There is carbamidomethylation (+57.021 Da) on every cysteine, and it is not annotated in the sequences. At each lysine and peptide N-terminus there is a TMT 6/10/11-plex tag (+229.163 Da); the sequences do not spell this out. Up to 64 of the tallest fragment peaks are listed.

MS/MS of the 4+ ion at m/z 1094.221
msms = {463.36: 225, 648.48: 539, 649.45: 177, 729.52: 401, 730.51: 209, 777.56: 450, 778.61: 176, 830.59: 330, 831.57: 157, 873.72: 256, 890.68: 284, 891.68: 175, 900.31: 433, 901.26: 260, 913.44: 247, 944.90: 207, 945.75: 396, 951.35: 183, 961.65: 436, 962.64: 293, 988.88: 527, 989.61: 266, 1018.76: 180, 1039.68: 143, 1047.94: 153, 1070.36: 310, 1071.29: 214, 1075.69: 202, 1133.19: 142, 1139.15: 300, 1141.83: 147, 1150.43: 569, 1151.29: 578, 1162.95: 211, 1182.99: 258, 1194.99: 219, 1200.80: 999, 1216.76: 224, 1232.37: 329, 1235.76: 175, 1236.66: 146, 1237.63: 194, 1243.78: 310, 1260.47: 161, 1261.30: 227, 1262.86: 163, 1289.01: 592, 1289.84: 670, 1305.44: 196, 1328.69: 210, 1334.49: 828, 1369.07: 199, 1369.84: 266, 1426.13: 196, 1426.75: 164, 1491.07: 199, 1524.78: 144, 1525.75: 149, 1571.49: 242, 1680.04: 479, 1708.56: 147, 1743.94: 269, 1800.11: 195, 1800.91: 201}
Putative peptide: SANNLTMNCCENCGGYCYSGSGQCHMLQIEGQSK
Probability: 0.99
PTMs: only the fixed ones
Cleavages seen: 19 of 33
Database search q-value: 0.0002
Precursor neutral mass: 4372.855 Da
Stretches of unproven order: S1-L5, C10-E11, G15-Y16, G20-H25, M26-L27, G31-Q32, S33-K34
Peaks accounted for: 463.36 y2, 648.48 y4, 649.45 y4 M+1, 729.52 b5, 730.51 b5 M+1, 777.56 y5, 778.61 y5 M+1, 830.59 b6, 831.57 b6 M+1, 890.68 y6, 891.68 y6 M+1, 961.65 b7, 962.64 b7 M+1, 988.88 y16++, 1018.76 y7, 1070.36 y17++, 1075.69 b8, 1150.43 y18++, 1235.76 b9, 1236.66 b9 M+1, 1243.78 b19++, 1260.47 y20++, 1262.86 y9, 1289.01 y21++, 1369.07 y22++, 1524.78 b11, 1525.75 b11 M+1

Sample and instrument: The sample was prepared from Homo sapiens. Experimental condition: run type: fraction series; strain: Jurkat; material: cells; health: T-cell acute lymphoblastic leukemia cell line; time: 4 hours; tmt channels: vehicle (DMSO) x3, ALV1 1 µM, ALV2 1 µM; fraction: 18. Protein digestion was performed with trypsin. Peptides were fragmented with CID and the spectra were recorded on Orbitrap Fusion Lumos. Fragment m/z values are accurate only to about 0.5.